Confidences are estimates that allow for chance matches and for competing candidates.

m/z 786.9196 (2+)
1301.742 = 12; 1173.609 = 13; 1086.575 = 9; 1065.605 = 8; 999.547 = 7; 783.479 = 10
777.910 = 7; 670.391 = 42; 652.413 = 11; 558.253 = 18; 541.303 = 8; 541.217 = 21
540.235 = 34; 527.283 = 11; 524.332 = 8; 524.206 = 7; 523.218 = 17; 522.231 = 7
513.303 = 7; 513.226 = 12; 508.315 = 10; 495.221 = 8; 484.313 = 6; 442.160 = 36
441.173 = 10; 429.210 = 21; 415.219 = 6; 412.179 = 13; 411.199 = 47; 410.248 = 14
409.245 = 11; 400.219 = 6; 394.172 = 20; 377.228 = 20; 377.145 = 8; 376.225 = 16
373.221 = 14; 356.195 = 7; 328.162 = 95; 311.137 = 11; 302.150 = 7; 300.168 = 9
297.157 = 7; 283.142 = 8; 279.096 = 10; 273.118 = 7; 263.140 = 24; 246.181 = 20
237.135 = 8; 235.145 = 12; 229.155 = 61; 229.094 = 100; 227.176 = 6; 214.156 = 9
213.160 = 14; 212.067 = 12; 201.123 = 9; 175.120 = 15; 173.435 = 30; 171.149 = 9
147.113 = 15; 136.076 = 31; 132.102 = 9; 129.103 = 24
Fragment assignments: 175.120 (y(1)), 356.195 (y(3)-NH3), 373.221 (y(3)), 400.219 (b(4)), 670.391 (y(6)), 777.910 (p-H2O 2+), 783.479 (y(7)), 999.547 (y(9)), 1086.575 (y(10)), 1173.609 (y(11))
Call: KAEASSSEIPSIPTR (90%)
Calculated mass: 1571.8155 Da; Precursor error: +5.8 ppm; Share of listed intensity explained: 12%; Backbone bonds with an ion: 7 of 14; Residues whose order the peaks leave open: K1-A4, S7-E8, P10-I12, P13-T14

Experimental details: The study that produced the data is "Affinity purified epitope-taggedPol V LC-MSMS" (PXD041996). The sample was obtained from Arabidopsis thaliana. RNA polymerase V was affinity purified from an Arabidopsis thaliana T87 cell line stably expressing FLAG-tagged NRPE1 and analysed by LC-MS/MS to confirm its subunit composition, supporting a cryo-EM structure of the Pol V elongation complex bound to KTF1. A single run was acquired. Recorded for this sample: strain: T87 cell line; material: cultured cells; genotype: stably expressing 3xFLAG-10xHis-NRPE1 and GFP; extract: anti-FLAG affinity purified Pol V complex; medium: JPL3 medium. Digestion was done with trypsin. Spectra were acquired by HCD fragmentation; the instrument was Q Exactive.